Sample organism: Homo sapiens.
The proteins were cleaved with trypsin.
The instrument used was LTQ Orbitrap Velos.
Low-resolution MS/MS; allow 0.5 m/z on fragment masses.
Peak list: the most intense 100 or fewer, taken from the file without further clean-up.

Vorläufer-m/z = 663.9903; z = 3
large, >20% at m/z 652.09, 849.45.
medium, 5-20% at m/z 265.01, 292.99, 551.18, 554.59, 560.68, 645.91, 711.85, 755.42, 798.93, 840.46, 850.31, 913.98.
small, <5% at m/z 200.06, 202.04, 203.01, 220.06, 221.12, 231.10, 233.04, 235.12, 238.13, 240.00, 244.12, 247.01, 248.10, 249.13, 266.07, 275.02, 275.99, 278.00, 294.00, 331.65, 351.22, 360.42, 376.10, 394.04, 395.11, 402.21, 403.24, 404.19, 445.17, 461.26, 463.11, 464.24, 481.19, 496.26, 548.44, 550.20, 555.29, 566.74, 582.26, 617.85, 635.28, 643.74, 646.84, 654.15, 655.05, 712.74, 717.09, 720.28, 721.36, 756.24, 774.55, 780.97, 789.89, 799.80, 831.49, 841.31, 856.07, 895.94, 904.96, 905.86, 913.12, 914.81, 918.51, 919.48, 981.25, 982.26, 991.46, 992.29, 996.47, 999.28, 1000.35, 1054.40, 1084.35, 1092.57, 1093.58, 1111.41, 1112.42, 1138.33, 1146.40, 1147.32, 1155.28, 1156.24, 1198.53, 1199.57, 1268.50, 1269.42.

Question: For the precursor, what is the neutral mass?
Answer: 1988.949 Da [(m/z − 1.00728) × 3].

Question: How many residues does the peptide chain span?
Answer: Residue count: 18.

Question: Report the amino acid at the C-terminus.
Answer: Residue: arginine (R).

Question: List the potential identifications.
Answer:
1. YETSSTSAGDR[Label:13C(6)]YDSLLGR[Label:13C(6)] (prob. 99%)

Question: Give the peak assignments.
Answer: 265.01 = a2, 292.99 = b2, 394.04 = b3, 395.11 = b3 iso1, 496.26 = y8²⁺, 550.20 = b5-H2O, 551.18 = y5, 560.68 = y16-H2O³⁺, 582.26 = y10²⁺, 617.85 = y11²⁺, 652.09 = y12-H2O²⁺ or b6-NH3, 755.42 = y14²⁺, 798.93 = y15²⁺, 840.46 = y16-H2O²⁺, 849.45 = y16²⁺, 904.96 = y17-H2O²⁺, 913.98 = y17²⁺

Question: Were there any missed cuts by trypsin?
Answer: Count: 0.

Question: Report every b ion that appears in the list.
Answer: b2 and b3.

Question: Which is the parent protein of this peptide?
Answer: Protein phosphatase 1 regulatory subunit 12A (PPP1R12A, O14974), residues 890 to 907.

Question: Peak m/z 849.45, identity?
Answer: m/z 849.45 is due to y16²⁺, that is, the last 16 residues (TSSTSAGDRYDSLLGR), charge 2+.